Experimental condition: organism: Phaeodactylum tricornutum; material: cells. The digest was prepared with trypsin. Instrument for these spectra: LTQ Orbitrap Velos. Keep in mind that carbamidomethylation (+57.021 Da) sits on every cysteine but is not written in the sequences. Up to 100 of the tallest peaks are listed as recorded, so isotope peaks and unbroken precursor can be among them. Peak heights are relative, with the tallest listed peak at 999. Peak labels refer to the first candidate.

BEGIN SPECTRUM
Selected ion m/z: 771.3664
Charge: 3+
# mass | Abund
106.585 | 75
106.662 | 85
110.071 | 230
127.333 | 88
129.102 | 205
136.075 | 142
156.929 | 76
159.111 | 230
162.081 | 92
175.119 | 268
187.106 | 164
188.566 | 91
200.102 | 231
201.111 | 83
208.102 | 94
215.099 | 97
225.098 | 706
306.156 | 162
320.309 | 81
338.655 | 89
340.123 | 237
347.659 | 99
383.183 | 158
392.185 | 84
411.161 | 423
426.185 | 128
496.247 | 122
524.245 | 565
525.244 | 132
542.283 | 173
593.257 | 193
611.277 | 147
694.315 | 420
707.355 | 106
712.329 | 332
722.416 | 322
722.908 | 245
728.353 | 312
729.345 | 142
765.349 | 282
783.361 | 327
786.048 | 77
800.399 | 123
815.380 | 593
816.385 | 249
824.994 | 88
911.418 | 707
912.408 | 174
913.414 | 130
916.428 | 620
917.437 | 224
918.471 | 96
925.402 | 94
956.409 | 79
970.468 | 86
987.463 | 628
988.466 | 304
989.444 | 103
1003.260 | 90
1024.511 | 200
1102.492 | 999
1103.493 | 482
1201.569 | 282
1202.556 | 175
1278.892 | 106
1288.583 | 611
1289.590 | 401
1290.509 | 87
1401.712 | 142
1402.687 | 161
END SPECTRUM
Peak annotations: 175.119 is y1, 306.156 is y2, 542.283 is y4, 728.353 is y6, 815.380 is y7, 916.428 is y8, 987.463 is y9, 1102.492 is y10, 1201.569 is y11, 1288.583 is y12, 225.098 is b2, 340.123 is b3, 411.161 is b4, 524.245 is b5, 611.277 is b6, 712.329 is b7, 783.361 is b8, 392.185 is b8^2, 911.418 is b9, 1024.511 is b10, 426.185 is y3-17, 694.315 is b7-18, 347.659 is b7-18^2, 765.349 is b8-18, 383.183 is b8-18^2, 496.247 is a5, 159.111 is int. SV-28, 187.106 is int. SV, 200.102 is int. AQ, 110.071 is Imm-H, 525.244 is b5 iso1, 816.385 is y7 iso1, 917.437 is y8 iso1, 988.466 is y9 iso1, 1103.493 is y10 iso1, 1289.590 is y12 iso1
Best hit: SHDALSTAQLSVDATSGEVHMR
How sure: 99%
Modifications: none
Explained intensity: 75%
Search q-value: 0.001
Observed mass: 2311.077 Da